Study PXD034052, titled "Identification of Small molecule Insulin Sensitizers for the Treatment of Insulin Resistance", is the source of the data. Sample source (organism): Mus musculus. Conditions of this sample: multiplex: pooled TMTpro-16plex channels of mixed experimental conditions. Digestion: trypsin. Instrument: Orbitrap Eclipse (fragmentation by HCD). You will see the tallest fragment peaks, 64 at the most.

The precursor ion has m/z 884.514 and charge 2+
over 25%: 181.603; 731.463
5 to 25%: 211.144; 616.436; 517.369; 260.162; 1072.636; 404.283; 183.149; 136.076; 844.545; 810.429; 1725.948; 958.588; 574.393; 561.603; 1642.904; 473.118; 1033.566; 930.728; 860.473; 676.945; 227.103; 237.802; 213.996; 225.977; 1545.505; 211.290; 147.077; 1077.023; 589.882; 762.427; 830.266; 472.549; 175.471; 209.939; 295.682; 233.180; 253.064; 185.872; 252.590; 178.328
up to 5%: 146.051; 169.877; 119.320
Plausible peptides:
- (+304.21)-VLVDINNPEPLIQ | 0.99
Modifications: a TMTpro tag on the N-terminus; Share of listed intensity explained: 30%; Bond coverage: 9 of 12; Precursor neutral mass: 1767.013 Da; Stretches of unproven order: P8-L11
Annotation:
147.077: y1+
260.162: y2+
810.429: y7+
404.283: b1+
517.369: b2+
616.436: b3+
731.463: b4+
844.545: b5+
958.588: b6+
1072.636: b7+